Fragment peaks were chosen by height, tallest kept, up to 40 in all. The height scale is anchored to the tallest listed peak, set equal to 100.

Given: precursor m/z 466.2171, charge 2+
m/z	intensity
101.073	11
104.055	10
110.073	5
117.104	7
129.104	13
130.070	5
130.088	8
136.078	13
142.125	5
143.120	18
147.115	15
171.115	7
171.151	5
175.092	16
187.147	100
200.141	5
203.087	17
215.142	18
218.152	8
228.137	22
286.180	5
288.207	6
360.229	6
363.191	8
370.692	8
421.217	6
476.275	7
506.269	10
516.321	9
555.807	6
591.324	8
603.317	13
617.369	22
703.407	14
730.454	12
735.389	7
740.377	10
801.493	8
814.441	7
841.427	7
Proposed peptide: YSYDDIR (tentative)
Peaks accounted for: imm Y = 136.078; y2 = 288.207

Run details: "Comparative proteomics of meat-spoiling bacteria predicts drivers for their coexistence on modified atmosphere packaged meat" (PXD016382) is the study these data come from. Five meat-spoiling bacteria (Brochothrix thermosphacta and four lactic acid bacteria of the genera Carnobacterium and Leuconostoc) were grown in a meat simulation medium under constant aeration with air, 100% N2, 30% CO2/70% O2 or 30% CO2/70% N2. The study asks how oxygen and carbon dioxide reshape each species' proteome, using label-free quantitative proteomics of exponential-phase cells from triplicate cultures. Sample details: material: bacterial cells; medium: meat simulation medium; time: exponential growth phase. Proteins were cut into peptides with trypsin. The instrument was Q Exactive HF-X, and the fragmentation method was HCD.